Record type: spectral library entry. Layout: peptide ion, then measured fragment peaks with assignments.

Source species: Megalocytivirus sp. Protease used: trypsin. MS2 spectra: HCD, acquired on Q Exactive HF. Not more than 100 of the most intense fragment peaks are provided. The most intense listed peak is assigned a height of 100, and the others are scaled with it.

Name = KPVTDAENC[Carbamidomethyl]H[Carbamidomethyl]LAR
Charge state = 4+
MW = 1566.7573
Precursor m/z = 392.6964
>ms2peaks
320.830 (100)
302.819 (35)
129.102 (29)
175.119 (24) [y1]
338.840 (23)
292.836 (20)
469.716 (19) [y7-H2O^2+]
310.846 (15)
315.158 (14)
357.178 (14) [y5^2+]
414.200 (14) [y6^2+]
358.209 (13)
226.155 (12) [b2]
405.686 (11) [y6-NH3^2+]
307.214 (11) [b3-H2O]
369.225 (11)
325.224 (11) [b3]
149.023 (10)
365.828 (9)
246.156 (9) [y2]
347.817 (9)
167.092 (9)
408.259 (9) [b4-H2O]
359.240 (8) [y3]
541.296 (8) [b5]
410.824 (7)
209.128 (7) [b2-NH3]
316.667 (7)
426.269 (7) [b4]
158.092 (7) [y1-NH3]
143.118 (6)
553.320 (6) [y4]
274.825 (6)
197.129 (6)
272.105 (6)
147.113 (6)
397.175 (6)
159.077 (6)
351.667 (5)
169.133 (5)
461.202 (5)
514.240 (5) [y8^2+]
277.163 (5) [y4^2+]
173.092 (5)
629.306 (5)
496.226 (4)
713.352 (4) [y5]
478.720 (4) [y7^2+]
141.102 (4)
348.664 (4) [y5-NH3^2+]
130.087 (4)
242.113 (3)
580.178 (3)
656.395 (3)
212.102 (3)
308.197 (3) [b3-NH3]
141.066 (3)
187.070 (3)
136.075 (3)
557.345 (3)
670.319 (3)
290.189 (3)
419.683 (3)
484.209 (3)
1582.541 (3)
201.086 (3)
258.056 (3)
155.082 (3)
612.341 (2)
226.085 (2)
244.110 (2)
163.461 (2)
Conf.: very likely, 90%

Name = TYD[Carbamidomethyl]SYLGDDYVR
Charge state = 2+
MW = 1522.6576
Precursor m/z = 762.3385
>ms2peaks
237.123 (100) [a2]
724.328 (47) [y6]
837.409 (38) [y7]
1259.555 (37) [y10]
1087.507 (32) [y9]
136.076 (25) [imm Y]
552.279 (23) [y4]
437.251 (23) [y3]
145.061 (21)
1000.470 (21) [y8]
265.118 (20) [b2]
175.119 (16) [y1]
405.139 (13) [int YD[Carbamidomethyl]S-H2O]
242.077 (12) [int D[Carbamidomethyl]S-H2O]
260.088 (12) [int D[Carbamidomethyl]S]
232.093 (9) [int D[Carbamidomethyl]S-CO]
336.120 (7) [int YD[Carbamidomethyl]]
423.150 (7) [int YD[Carbamidomethyl]S]
667.306 (6) [y5]
437.168 (6) [b3]
506.187 (5) [b4-H2O]
233.092 (4)
192.102 (4)
129.102 (4)
128.035 (4)
120.081 (3)
1242.521 (3) [y10-NH3]
237.096 (3)
257.160 (3) [y2-NH3]
247.108 (3) [b2-H2O]
147.113 (3)
933.377 (3)
193.097 (3)
707.300 (3) [y6-NH3]
274.187 (3) [y2]
237.152 (3)
524.195 (2) [b4]
419.157 (2) [b3-H2O]
209.020 (2)
488.175 (2)
263.141 (2) [int YV]
1241.517 (2)
552.191 (2)
555.202 (2)
377.146 (2)
717.406 (2)
451.146 (2) [int GDDY]
535.247 (2) [y4-NH3]
261.157 (2)
420.591 (2)
669.271 (2)
251.764 (2)
235.118 (2)
645.302 (2)
383.157 (2)
209.038 (2)
120.830 (2)
334.140 (2)
120.838 (2)
174.092 (2)
1091.473 (2)
139.946 (2)
141.620 (1)
490.267 (1)
135.985 (1)
288.083 (1) [int GDD]
167.094 (1)
239.149 (1)
Conf.: very likely, 90%

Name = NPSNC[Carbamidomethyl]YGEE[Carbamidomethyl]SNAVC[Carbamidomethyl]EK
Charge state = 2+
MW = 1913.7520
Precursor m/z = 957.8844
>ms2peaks
436.186 (100) [y3]
1179.495 (66) [y10]
212.103 (48) [b2]
807.369 (33) [y7]
535.255 (31) [y4]
1342.553 (28) [y11]
993.429 (23) [y8]
606.295 (22) [y5]
184.108 (21) [a2]
195.076 (20) [b2-NH3]
129.102 (20) [y1-H2O]
281.124 (19) [b3-H2O]
299.135 (18) [b3]
264.098 (17)
147.113 (17) [y1]
396.150 (15) [b4-NH3]
133.043 (15) [imm C(cam)]
258.145 (15) [y2-H2O]
720.335 (14) [y6]
1502.604 (14) [y12]
290.080 (14) [int C[Carbamidomethyl]E]
276.156 (12) [y2]
413.178 (12) [b4]
282.109 (12) [b3-NH3]
556.184 (12) [b5-NH3]
1616.629 (11) [y13]
808.361 (11)
265.082 (11)
1503.589 (11)
136.076 (11) [imm Y]
395.169 (11) [b4-H2O]
900.860 (11) [y15^2+]
459.168 (11) [int PSNC[Carbamidomethyl]]
465.173 (10)
1122.472 (10) [y9]
573.213 (9) [b5]
275.080 (9) [int NC[Carbamidomethyl]]
354.140 (9)
994.420 (8)
1703.637 (8)
263.114 (8)
791.289 (8)
645.251 (8)
159.077 (8)
430.204 (8)
209.062 (8)
1704.674 (8)
202.082 (8) [int SN]
130.086 (7) [y1-NH3]
377.155 (7)
918.393 (6)
296.106 (6)
368.157 (6)
362.112 (6) [int SNC[Carbamidomethyl]]
1161.473 (6) [y10-H2O]
337.116 (6)
688.339 (6)
175.118 (5)
418.177 (5) [y3-H2O]
379.127 (5)
204.135 (5)
497.144 (5)
316.162 (5)
243.145 (5)
691.259 (5)
583.212 (5)
167.094 (4)
373.133 (4) [int GEE[Carbamidomethyl]]
736.279 (4) [b6]
185.092 (4) [int PS]
378.140 (4)
271.140 (4) [a3]
1266.480 (4)
949.898 (4)
622.221 (4)
240.098 (4)
594.236 (4)
922.341 (4) [b8]
687.331 (4)
406.133 (4)
628.229 (4)
940.354 (4)
949.416 (4)
415.231 (4)
524.183 (4)
419.163 (4) [y3-NH3]
719.238 (4) [b6-NH3]
1105.462 (4) [y9-NH3]
167.080 (3) [int PS-H2O]
436.118 (3)
285.155 (3) [int NAV]
513.213 (3)
940.870 (3)
240.135 (3)
416.228 (3)
1365.523 (3)
696.232 (3)
156.235 (3)
147.818 (3)
237.088 (3)
Conf.: very likely, 85%